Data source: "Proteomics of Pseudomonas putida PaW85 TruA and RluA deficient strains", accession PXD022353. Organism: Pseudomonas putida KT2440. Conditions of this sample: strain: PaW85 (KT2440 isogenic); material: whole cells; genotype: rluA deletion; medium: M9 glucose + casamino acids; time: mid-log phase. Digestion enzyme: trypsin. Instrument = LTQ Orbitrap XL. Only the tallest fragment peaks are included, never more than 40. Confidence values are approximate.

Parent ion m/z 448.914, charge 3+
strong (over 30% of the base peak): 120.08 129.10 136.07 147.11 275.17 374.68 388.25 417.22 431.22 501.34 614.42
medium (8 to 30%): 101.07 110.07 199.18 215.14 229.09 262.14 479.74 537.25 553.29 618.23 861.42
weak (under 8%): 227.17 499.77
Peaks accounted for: 147.11: y_1, 275.17: y_3, 388.25: y_4, 501.34: y_5, 614.42: y_6, 229.09: b_2, 618.23: b_6, 129.10: y_1-H2O
Sequences that fit:
1. NNMGNSLLLIGAK 0.99
Mods: none; Theoretical neutral mass: 1343.7231 Da; Cleavages seen: 7 of 12; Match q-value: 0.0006; Source protein: Ornithine carbamoyltransferase, catabolic (arcB, Q88P53); Residues: 167-179; Taxon: Pseudomonas putida; Residues the ladder does not order: M3-S6, G11-A12